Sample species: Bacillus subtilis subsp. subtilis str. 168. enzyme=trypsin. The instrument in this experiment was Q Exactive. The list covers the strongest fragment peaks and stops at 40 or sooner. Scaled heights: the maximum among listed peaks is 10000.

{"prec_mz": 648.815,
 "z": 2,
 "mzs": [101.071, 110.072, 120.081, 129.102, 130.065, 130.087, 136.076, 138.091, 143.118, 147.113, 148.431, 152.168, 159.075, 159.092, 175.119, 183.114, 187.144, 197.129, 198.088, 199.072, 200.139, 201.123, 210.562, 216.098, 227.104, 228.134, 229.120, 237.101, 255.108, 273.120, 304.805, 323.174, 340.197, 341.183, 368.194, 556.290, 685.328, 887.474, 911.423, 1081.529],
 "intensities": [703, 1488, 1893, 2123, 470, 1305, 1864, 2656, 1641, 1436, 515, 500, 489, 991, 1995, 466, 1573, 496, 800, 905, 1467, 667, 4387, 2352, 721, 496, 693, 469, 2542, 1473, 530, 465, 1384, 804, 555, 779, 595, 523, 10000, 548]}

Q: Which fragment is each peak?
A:
175.119,y1
556.290,y4
685.328,y5
911.423,y7
1081.529,y9
216.098,b2
273.120,b3
198.088,b2-H2O
199.072,b2-NH3
255.108,b3-H2O
368.194,b4-H2O
101.071,a1
227.104,PE internal
120.081,F immonium

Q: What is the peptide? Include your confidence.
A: QSGIPEEFSFR
How sure: secure